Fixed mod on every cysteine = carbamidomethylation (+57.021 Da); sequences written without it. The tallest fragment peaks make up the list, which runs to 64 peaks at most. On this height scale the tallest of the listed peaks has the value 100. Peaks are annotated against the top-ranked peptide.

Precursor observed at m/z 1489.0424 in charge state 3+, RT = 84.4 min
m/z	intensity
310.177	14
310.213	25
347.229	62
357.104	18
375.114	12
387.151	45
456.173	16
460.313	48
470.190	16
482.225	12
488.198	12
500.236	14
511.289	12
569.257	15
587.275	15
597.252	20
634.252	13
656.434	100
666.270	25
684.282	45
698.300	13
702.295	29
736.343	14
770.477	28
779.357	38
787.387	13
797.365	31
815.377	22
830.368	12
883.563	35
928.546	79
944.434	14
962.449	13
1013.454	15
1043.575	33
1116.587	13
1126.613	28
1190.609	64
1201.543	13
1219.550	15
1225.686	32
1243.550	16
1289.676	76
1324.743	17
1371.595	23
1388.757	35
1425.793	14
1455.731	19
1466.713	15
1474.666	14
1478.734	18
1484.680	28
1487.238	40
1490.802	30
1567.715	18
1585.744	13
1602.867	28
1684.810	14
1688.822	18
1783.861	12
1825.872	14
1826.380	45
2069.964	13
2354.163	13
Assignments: 347.23: y3 +ISK; 460.31: y4 +I; 656.43: y6 +PV; 770.48: y7 +N; 928.55: y9 +GT; 1043.58: y10 +D; 1190.61: y11 +M(ox); 1289.68: y12 +V; 1388.76: y13 +V; 1602.87: y15 +LT; 1487.24: y26++; 1825.87: y31++; 500.24: b5; 702.30: b7 +DS; 815.38: b8 +I; 962.45: b9 +F; 1219.55: b11 +QE; 1126.61: y11-CH4SO; 1225.69: y12-CH4SO; 1324.74: y13-CH4SO; 1425.79: y14-CH4SO; 1478.73: y26-NH3++; 310.18: b3-H2O; 482.23: b5-H2O; 597.25: b6-H2O; 684.28: b7-H2O; 797.37: b8-H2O; 944.43: b9-H2O; 1201.54: b11-H2O; 787.39: a8; 310.21: int PVI; 375.11: int GDDS; 387.15: int VGDD; 736.34: int PICLHD; 1826.38: y31++ 13C
Suggested sequence: EVVGDDSIFQECLPICLHDYNTEQLTVVM(ox)DGTNPVIISK
Probability correct: 90%
Calculated monoisotopic mass: 4464.1175 Da; Precursor mass error: -2.7 ppm; From protein: F-actin-capping protein subunit alpha (EHI_033740, C4M3N6); Location: 32-70; Measured neutral mass: 4464.105 Da

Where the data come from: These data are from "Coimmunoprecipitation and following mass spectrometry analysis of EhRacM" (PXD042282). The origin of the sample is Entamoeba histolytica HM-1:IMSS. Recorded for this sample: strain: HM-1:IMSS; material: trophozoites; genotype: empty vector (pEhEx-HA mock); treatment: DSP crosslinking; medium: BIS medium; extract: anti-HA co-immunoprecipitation eluate. The proteins had been digested by trypsin. Source instrument: Orbitrap Fusion Lumos.